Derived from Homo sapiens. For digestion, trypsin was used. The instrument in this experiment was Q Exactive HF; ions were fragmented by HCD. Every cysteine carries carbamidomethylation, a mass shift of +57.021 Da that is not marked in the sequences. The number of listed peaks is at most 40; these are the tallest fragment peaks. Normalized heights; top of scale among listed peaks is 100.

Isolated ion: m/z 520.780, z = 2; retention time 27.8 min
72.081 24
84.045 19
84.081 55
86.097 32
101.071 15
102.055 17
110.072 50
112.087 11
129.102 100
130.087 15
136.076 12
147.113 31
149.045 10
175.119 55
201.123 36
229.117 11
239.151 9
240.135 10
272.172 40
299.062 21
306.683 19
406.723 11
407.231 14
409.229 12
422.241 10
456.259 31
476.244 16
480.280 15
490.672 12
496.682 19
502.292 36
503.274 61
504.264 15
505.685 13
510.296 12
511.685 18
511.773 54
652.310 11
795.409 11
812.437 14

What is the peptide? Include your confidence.
EVAESPRPR (98%)

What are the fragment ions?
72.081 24 V immonium
84.045 19 E-H2O immonium
84.081 55 unknown
86.097 32 unknown
101.071 15 unknown
102.055 17 a1+
110.072 50 unknown
112.087 11 R-NH3 immonium
129.102 100 unknown
130.087 15 unknown
136.076 12 unknown
147.113 31 unknown
149.045 10 unknown
175.119 55 y1+
201.123 36 a2+
229.117 11 b2+
239.151 9 unknown
240.135 10 unknown
272.172 40 y2+
299.062 21 unknown
306.683 19 y5++
406.723 11 y7++
407.231 14 unknown
409.229 12 unknown
422.241 10 unknown
456.259 31 y8++
476.244 16 unknown
480.280 15 unknown
490.672 12 unknown
496.682 19 unknown
502.292 36 unknown
503.274 61 unknown
504.264 15 unknown
505.685 13 unknown
510.296 12 unknown
511.685 18 unknown
511.773 54 parent-H2O++
652.310 11 unknown
795.409 11 y7-NH3+
812.437 14 y7+